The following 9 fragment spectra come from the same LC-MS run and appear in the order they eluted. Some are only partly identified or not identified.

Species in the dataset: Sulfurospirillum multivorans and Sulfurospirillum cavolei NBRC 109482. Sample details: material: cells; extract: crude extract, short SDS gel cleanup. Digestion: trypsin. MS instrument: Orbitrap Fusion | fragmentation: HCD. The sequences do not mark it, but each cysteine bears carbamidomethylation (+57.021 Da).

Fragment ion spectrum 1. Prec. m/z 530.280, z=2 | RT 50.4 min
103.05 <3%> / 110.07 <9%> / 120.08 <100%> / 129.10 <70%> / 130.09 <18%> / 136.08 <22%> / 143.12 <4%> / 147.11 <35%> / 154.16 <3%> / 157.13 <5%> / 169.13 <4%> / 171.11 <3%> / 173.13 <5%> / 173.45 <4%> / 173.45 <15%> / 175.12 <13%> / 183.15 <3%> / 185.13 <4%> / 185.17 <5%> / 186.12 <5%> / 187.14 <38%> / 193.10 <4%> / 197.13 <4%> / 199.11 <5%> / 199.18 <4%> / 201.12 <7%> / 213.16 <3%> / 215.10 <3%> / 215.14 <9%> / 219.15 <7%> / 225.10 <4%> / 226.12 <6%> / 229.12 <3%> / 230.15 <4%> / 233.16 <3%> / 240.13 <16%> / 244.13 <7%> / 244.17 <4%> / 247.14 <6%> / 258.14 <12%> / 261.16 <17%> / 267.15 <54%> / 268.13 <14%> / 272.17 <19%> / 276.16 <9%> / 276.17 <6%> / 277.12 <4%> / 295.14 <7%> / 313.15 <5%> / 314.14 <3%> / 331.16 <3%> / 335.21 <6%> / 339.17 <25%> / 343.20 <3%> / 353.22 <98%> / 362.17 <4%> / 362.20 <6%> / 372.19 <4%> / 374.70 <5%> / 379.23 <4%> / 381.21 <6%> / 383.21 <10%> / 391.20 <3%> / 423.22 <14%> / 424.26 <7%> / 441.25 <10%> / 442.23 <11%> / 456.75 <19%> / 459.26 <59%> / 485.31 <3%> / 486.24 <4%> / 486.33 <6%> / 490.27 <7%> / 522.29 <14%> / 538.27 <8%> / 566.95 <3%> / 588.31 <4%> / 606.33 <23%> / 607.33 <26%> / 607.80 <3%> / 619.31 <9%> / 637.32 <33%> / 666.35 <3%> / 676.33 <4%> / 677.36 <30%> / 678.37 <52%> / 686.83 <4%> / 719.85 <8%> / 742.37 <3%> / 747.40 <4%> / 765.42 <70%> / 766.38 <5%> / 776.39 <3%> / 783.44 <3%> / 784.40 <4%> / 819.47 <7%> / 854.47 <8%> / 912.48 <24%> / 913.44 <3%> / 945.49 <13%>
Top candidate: FFKDVFEK
Posterior probability: 0.99
Explained peaks: 120.08: F immonium; 129.10: y1-H2O; 765.42: y6; 267.15: a2; 147.11: y1; 637.32: y5; 912.48: y7; 456.75: y7^2; 130.09: y1-NH3; 423.22: y3; 522.29: y4; 258.14: y2-H2O; 383.21: y6^2; 276.16: y2; 619.31: y5-H2O; 538.27: b4; 295.14: b2; 490.27: int(FKDV); 374.70: y6-NH3^2; 747.40: y6-H2O; 784.40: b6; 362.17: int(DVF); 913.44: b7; 391.20: int(FKD); 343.20: int(KDV)

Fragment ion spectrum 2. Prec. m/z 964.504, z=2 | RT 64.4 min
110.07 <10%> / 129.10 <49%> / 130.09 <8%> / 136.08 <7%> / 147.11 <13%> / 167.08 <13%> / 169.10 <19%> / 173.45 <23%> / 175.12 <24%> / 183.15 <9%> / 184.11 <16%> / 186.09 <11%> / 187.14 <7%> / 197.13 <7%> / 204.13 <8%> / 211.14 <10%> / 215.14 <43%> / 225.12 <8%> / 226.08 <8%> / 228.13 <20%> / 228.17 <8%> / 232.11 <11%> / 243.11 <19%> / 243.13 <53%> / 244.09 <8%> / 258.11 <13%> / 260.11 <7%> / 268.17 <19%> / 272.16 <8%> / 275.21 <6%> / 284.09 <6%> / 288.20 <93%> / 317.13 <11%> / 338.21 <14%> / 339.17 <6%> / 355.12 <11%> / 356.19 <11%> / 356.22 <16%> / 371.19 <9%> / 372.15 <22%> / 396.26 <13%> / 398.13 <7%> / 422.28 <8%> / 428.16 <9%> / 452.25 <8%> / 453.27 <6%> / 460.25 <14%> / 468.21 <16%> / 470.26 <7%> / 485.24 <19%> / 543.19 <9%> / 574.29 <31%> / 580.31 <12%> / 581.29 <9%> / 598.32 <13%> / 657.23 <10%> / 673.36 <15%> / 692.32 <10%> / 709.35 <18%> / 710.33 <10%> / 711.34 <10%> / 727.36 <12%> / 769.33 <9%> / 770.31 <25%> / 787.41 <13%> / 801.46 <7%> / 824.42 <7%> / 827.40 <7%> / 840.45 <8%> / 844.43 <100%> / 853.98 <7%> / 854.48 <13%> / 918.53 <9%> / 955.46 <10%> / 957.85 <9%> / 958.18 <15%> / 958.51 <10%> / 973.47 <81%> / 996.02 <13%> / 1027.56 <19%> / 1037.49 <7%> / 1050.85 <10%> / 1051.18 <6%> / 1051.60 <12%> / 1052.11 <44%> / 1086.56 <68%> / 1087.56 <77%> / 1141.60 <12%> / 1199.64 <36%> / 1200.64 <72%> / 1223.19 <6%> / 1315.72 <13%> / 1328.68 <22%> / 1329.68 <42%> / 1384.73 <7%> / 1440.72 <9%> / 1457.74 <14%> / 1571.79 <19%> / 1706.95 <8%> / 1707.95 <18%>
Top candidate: ELLNQELLEGNVNGDLR as its M+2 isotope
Posterior probability: 0.99
Explained peaks: 844.43: y8; 288.20: y2; 973.47: y9; 1087.56: y10 M+1; 1200.64: y11 M+1; 1086.56: y10; 243.13: b2; 215.14: a2; 1329.68: y12 M+1; 1199.64: y11; 574.29: y5; 175.12: y1; 1328.68: y12; 372.15: int(NQE); 228.13: int(LN); 485.24: int(LNQE); 243.11: int(NQ); 709.35: b6-H2O; 356.22: b3; 673.36: y6; 338.21: b3-H2O; 460.25: y4; 598.32: b5; 258.11: int(QE); 787.41: y7; 580.31: b5-H2O; 727.36: b6; 356.19: int(LNQ); 711.34: b6-NH3 M+1; 710.33: b6-NH3; 955.46: y9-H2O; 581.29: b5-NH3; 371.19: int(QEL); 225.12: b2-H2O; 840.45: b7; 452.25: b4-H2O; 827.40: y8-NH3; 470.26: b4

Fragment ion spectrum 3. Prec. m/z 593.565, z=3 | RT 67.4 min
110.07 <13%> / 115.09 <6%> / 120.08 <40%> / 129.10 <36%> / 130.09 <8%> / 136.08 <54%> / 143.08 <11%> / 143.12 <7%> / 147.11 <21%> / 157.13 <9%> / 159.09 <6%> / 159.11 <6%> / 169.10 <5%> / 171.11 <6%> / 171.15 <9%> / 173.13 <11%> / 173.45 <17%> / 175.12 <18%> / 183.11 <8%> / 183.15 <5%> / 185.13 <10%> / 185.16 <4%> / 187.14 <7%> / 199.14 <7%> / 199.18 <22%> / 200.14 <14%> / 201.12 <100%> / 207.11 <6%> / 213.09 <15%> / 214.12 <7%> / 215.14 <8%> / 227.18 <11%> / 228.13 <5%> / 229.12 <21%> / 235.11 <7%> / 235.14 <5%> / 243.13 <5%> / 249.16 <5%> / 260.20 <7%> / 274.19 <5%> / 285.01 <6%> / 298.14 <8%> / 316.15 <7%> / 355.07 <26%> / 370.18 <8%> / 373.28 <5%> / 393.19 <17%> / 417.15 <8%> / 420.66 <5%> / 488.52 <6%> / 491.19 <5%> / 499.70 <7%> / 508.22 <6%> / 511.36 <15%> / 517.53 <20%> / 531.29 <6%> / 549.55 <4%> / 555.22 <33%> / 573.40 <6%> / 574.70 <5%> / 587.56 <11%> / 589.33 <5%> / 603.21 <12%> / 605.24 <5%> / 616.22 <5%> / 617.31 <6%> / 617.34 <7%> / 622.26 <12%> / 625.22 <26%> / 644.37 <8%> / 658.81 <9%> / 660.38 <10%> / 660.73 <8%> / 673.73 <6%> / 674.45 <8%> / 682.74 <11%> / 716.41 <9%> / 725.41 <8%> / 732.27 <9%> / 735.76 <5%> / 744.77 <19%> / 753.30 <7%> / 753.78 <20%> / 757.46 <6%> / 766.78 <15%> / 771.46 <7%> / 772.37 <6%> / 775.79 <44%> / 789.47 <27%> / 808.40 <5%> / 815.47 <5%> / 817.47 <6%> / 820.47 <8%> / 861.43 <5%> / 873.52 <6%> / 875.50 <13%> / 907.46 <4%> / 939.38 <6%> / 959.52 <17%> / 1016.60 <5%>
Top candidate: unidentified

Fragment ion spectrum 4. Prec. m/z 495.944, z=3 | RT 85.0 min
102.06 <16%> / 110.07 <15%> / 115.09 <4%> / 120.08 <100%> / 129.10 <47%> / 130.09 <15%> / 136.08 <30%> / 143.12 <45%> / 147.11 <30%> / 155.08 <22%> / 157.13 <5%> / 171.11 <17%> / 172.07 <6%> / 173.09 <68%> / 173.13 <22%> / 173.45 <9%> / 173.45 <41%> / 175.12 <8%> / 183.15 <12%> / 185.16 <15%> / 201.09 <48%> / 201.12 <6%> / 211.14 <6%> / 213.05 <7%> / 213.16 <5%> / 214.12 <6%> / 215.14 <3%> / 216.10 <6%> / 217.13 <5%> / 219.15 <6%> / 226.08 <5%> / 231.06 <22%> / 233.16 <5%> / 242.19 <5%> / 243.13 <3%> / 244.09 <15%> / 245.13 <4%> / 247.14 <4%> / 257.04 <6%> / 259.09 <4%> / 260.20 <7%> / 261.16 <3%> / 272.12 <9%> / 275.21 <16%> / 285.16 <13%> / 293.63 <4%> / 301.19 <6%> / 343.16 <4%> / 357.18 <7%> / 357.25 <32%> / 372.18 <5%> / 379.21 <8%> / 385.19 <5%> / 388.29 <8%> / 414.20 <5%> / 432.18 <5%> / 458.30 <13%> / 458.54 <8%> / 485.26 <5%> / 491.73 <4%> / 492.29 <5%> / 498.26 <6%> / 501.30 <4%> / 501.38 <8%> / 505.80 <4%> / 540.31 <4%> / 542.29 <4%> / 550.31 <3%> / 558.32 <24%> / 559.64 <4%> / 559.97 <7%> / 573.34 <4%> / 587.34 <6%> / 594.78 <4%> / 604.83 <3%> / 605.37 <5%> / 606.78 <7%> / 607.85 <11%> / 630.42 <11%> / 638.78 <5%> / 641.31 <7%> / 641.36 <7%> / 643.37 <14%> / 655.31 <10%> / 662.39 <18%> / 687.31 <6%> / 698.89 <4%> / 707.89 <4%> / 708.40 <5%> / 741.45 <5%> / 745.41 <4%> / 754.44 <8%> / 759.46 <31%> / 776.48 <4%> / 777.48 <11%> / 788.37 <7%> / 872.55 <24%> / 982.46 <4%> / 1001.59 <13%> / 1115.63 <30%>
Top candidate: AEAVNELEELLKK
Posterior probability: 0.99
Explained peaks: 173.09: a2; 201.09: b2; 129.10: y1-H2O; 759.46: y6; 147.11: y1; 1115.63: y9; 872.55: y7; 558.32: y9^2; 275.21: y2; 102.06: E immonium; 130.09: y1-NH3; 643.37: y11^2; 1001.59: y8; 285.16: int(AVN); 607.85: y10^2; 630.42: y5; 272.12: b3; 388.29: y3; 501.38: y4; 357.18: int(NEL); 708.40: y12^2 M+1; 741.45: y6-H2O; 414.20: int(EAVN); 492.29: y8-H2O^2; 485.26: int(LEEL); 372.18: int(ELE); 707.89: y12^2; 501.30: y8^2; 698.89: y12-H2O^2; 343.16: int(VNE)

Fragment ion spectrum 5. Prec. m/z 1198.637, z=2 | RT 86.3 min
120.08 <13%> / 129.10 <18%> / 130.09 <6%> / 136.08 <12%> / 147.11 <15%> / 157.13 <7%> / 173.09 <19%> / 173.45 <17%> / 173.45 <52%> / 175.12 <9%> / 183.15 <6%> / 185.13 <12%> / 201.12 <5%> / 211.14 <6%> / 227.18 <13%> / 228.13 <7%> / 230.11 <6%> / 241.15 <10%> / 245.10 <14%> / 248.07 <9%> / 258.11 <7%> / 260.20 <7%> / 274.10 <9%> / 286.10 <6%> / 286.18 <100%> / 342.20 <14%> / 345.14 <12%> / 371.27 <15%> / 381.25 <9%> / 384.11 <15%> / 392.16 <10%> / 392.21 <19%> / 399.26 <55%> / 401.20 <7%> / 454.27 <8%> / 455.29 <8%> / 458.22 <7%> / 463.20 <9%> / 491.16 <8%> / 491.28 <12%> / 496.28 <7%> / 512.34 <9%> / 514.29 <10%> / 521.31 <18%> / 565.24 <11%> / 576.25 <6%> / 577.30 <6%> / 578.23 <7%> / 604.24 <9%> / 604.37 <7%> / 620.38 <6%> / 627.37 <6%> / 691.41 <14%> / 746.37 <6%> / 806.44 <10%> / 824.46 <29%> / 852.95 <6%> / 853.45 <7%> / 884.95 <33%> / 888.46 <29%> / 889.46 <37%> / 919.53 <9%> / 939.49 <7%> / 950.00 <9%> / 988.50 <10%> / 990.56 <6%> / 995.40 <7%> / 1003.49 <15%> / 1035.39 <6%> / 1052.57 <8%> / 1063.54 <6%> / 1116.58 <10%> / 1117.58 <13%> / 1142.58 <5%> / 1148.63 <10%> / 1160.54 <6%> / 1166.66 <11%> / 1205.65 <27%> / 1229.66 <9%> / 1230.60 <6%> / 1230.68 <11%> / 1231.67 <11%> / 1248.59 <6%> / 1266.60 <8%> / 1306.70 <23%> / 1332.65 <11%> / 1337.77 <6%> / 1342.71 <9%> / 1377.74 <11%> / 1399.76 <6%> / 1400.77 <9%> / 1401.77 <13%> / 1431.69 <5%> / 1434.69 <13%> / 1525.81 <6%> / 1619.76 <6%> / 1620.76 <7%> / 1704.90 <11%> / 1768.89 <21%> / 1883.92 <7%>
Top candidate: TAIIIDPM[+15.9949]FATGGTAIDAVNFLK as its M+1 isotope
Posterior probability: 0.95
Explained peaks: 286.18: b3; 399.26: b4; 884.95: y17^2; 1205.65: y12; 1306.70: y13; 1768.89: y17; 173.09: b2; 521.31: y4; 129.10: y1-H2O; 371.27: a4; 147.11: y1; 691.41: y6; 342.20: int(IID); 120.08: F immonium; 1704.90: y17-CH4SO; 1377.74: y14; 806.44: y7; 1148.63: y11; 392.16: int(PM[+15.9949]F); 463.20: int(PM[+15.9949]FA); 919.53: y8; 512.34: b5; 381.25: b4-H2O; 455.29: int(IIID); 260.20: y2; 853.45: b8-H2O; 1883.92: y18; 401.20: int(TAID); 627.37: b6; 852.95: y17-CH4SO^2; 130.09: y1-NH3; 230.11: int(ATG); 620.38: y5; 990.56: y9

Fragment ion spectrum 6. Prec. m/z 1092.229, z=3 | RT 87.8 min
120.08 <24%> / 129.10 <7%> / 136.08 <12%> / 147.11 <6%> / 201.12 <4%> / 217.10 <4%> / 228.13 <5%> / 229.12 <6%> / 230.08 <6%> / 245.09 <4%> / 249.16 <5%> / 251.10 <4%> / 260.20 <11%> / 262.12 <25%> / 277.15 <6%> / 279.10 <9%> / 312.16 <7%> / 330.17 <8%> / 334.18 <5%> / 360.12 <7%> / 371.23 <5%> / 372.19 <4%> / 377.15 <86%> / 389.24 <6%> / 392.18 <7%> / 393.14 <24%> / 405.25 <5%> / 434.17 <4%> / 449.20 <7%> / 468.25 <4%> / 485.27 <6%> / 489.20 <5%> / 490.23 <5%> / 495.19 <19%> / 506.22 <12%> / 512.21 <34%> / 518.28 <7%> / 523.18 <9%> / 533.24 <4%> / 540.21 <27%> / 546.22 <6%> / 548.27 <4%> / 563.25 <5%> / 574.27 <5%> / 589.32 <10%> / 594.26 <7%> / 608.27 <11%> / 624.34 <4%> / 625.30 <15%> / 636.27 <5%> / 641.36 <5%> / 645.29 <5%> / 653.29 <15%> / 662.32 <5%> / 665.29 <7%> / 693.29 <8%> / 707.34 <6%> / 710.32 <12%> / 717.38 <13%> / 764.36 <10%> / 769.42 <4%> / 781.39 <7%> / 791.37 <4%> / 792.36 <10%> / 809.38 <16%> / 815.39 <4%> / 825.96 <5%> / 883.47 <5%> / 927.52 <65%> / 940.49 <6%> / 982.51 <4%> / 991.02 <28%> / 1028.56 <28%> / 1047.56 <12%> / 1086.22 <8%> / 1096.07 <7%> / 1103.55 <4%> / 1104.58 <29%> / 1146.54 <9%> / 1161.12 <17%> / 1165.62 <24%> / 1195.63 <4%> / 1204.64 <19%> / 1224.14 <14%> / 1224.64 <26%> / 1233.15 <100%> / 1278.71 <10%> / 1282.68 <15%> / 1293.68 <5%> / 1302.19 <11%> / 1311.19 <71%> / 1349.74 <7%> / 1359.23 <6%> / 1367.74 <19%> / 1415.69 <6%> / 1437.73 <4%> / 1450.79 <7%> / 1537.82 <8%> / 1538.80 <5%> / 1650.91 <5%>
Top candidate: FNDYLGVGSLNITNDLSTALHTPLGAAEEIK as its M+1 isotope
Posterior probability: 0.99
Explained peaks: 1233.15: y24^2; 377.15: b3; 1311.19: y26^2; 927.52: y9; 512.21: a4; 1104.58: y21^2; 1028.56: y10; 991.02: y19^2; 540.21: b4; 1224.64: y24-NH3^2; 262.12: b2; 120.08: F immonium; 1165.62: y11; 393.14: int(NDY); 1204.64: y23^2; 1367.74: y27^2; 1161.12: y22^2; 809.38: b7; 1282.68: y25^2; 625.30: a5; 653.29: b5; 1224.14: y24-H2O^2; 717.38: y7; 1047.56: y20^2; 710.32: b6; 506.22: int(NDYL); 136.08: Y immonium; 260.20: y2; 1302.19: y26-H2O^2; 1278.71: y12; 792.36: b7-NH3; 589.32: y5; 523.18: b4-NH3; 279.10: int(DY); 1537.82: y15; 1086.22: prec-NH3^3; 693.29: b6-NH3; 518.28: y4; 392.18: int(DYL); 449.20: int(DYLG); 1096.07: y21-NH3^2; 781.39: a7; 360.12: b3-NH3; 1349.74: y13; 129.10: y1-H2O; 1450.79: y14; 229.12: int(DL); 940.49: y18^2; 230.08: int(ND); 1359.23: y27-NH3^2; 147.11: y1; 389.24: y3; 277.15: int(YL); 1650.91: y16; 228.13: int(LN); 249.16: int(YL-CO); 334.18: int(YLG); 825.96: y16^2; 883.47: y17^2; 636.27: b5-NH3; 371.23: y3-H2O; 372.19: int(GSLN); 791.37: b7-H2O; 201.12: int(SL); 251.10: int(DY-CO); 769.42: y15^2; 245.09: b2-NH3; 1195.63: y23-H2O^2

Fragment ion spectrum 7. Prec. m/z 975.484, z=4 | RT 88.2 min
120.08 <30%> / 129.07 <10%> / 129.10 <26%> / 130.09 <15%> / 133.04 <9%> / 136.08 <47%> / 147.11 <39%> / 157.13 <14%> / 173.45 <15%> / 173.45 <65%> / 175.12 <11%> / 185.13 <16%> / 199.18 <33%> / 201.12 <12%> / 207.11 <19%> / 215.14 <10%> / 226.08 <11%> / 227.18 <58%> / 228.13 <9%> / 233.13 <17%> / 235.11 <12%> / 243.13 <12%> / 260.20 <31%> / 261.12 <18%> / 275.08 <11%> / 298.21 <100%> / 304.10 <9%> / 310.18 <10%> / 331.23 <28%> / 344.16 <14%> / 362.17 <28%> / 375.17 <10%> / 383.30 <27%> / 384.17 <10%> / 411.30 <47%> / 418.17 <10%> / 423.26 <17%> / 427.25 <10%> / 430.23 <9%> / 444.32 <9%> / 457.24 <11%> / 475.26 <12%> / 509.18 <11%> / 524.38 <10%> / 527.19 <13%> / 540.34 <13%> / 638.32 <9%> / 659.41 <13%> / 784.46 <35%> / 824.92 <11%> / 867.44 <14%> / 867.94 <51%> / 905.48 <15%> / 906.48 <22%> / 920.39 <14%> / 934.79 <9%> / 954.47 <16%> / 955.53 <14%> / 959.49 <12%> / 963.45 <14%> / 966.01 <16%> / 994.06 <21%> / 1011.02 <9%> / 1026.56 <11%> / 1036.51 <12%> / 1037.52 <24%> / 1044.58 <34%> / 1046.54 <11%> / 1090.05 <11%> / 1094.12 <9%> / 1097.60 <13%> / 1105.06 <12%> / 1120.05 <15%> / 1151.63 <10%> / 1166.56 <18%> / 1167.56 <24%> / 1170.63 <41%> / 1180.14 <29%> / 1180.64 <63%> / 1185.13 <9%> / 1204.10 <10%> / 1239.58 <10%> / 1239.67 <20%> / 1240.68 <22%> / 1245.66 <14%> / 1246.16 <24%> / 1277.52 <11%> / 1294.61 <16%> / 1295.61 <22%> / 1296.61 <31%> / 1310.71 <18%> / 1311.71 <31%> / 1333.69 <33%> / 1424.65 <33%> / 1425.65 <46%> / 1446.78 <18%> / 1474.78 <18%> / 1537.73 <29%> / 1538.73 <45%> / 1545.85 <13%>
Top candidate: SFCNPNSINSSSLMGDVTGTGLIVIYPYNKNFFIK as its M+1 isotope
Posterior probability: 0.80
Not ruled out: SFCNPNSIN[+0.9840]SSSLMGDVTGTGLIVIYPYNKNFFIK - 0.10
Deamidation and a 13C precursor both add about 1 Da.
Explained peaks (first sequence): 1180.64: y21^2 M+1; 136.08: Y immonium; 1170.63: y9; 147.11: y1; 1044.58: y18^2; 1333.69: y10; 260.20: y2; 120.08: F immonium; 1180.14: y21^2; 129.10: y1-H2O; 1246.16: y22^2 M+1; 994.06: y17^2; 207.11: a2; 1446.78: y11; 130.09: y1-NH3; 1245.66: y22^2; 920.39: b8; 1545.85: y12; 235.11: b2; 509.18: b4; 1277.52: b12-H2O; 1151.63: y20^2; 304.10: int(MGD); 133.04: C(cam) immonium; 1094.12: y19^2

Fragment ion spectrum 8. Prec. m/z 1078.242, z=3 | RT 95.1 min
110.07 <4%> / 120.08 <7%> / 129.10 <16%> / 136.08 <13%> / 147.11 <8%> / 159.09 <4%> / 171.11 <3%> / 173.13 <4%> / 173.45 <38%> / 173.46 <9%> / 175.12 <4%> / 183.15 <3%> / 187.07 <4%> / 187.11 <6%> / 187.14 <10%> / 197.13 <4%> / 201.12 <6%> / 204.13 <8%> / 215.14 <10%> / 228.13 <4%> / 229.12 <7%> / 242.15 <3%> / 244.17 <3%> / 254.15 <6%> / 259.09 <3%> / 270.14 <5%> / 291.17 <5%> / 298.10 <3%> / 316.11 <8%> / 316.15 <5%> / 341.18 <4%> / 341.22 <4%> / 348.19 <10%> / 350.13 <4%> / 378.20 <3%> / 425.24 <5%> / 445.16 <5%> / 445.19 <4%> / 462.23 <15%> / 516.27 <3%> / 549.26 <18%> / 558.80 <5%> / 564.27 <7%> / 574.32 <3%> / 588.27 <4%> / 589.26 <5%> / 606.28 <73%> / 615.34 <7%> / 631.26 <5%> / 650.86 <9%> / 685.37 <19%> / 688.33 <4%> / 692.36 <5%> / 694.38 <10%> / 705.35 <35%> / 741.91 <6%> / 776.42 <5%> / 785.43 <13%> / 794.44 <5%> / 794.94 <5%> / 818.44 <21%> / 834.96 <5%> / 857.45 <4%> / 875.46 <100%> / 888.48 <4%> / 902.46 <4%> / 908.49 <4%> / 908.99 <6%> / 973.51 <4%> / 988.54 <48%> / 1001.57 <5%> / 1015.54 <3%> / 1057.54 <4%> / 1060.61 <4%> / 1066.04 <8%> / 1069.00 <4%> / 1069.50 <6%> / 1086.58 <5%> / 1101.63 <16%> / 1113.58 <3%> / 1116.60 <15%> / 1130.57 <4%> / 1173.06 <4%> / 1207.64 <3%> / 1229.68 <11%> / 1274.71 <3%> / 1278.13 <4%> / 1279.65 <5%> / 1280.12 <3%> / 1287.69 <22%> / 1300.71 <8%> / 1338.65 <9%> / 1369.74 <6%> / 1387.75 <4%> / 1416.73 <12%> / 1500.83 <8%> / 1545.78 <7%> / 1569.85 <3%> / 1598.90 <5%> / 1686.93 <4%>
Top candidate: TLYGEKPVLDIASLSVEEGEILGLVGSNGSGK as its M+1 isotope
Posterior probability: 0.99
Explained peaks: 875.46: y10; 606.28: y7; 988.54: y11; 705.35: y8; 1287.69: y14; 818.44: y9; 685.37: b13-H2O^2; 549.26: y6; 129.10: y1-H2O; 1101.63: y12; 462.23: y5; 1116.60: b10; 136.08: Y immonium; 785.43: b15-H2O^2; 1416.73: y15; 1229.68: b11; 187.14: a2; 348.19: y4; 694.38: b13^2; 215.14: b2; 650.86: b12^2; 204.13: y2; 1066.04: b20^2; 147.11: y1; 316.11: int(EEG); 1300.71: b12; 1500.83: b14; 229.12: int(LD); 615.34: b11^2; 564.27: b5; 1545.78: y16; 741.91: b14-H2O^2; 201.12: int(SL); 908.99: b17^2 M+1; 187.11: y2-NH3; 1369.74: b13-H2O; 291.17: y3; 834.96: b16-H2O^2; 692.36: b6; 794.94: b15^2 M+1; 445.16: int(EEGE); 425.24: int(PVLD); 794.44: b15^2; 558.80: b10^2; 589.26: y7-NH3; 1001.57: b9; 316.15: int(SVE); 1387.75: b13; 187.07: int(GE); 197.13: b2-H2O; 908.49: b17^2; 857.45: y10-H2O; 888.48: b8; 1686.93: b16; 445.19: int(SVEE); 173.13: int(SL-CO); 688.33: y8-NH3; 588.27: y7-H2O; 350.13: int(YGE); 378.20: b3; 259.09: int(EE); 1207.64: b23^2; 298.10: int(EEG-H2O); 1113.58: b21-H2O^2; 1569.85: b15-H2O; 171.11: int(LG)

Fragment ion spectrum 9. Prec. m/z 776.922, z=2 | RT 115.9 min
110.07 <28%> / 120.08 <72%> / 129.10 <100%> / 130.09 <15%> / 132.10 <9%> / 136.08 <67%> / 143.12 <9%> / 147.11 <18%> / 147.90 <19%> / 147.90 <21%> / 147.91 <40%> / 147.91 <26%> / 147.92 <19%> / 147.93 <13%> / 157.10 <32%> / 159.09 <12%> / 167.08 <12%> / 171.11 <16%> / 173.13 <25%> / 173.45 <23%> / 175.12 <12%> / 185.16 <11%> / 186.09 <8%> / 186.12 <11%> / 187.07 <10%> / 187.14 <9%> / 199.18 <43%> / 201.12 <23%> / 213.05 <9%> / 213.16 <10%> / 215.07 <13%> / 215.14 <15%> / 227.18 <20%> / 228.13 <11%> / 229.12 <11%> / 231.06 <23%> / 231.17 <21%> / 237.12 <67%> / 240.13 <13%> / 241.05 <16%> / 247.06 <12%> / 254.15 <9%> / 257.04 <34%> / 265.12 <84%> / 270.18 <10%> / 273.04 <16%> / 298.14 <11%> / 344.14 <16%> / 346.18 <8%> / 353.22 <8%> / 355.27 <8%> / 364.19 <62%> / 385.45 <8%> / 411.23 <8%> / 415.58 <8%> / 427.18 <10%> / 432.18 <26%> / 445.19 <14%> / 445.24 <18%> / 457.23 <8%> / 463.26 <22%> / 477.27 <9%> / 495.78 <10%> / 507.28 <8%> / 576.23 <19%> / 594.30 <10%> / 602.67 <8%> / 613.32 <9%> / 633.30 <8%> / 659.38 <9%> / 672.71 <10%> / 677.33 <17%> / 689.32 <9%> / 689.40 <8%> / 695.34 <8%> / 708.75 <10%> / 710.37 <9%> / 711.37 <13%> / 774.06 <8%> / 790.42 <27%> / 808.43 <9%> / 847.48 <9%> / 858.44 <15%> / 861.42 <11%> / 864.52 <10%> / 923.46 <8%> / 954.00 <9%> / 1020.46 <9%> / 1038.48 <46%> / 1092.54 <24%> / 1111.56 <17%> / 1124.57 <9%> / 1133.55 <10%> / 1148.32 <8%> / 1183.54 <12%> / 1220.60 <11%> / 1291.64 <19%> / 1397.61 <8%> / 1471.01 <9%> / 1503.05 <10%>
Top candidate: TYVVMTIDDILGVL as its M+1 isotope
Posterior probability: 0.99
Explained peaks: 265.12: b2; 237.12: a2; 136.08: Y immonium; 364.19: b3; 1038.48: b9; 790.42: b7-H2O; 463.26: b4; 231.17: y2; 445.24: b4-H2O; 677.33: b6-H2O; 344.14: int(IDD); 445.19: int(TIDD); 594.30: b5; 213.16: y2-H2O; 1133.55: b10-H2O; 270.18: y3-H2O; 808.43: b7; 132.10: y1; 923.46: b8; 346.18: b3-H2O; 457.23: int(IDDI); 695.34: b6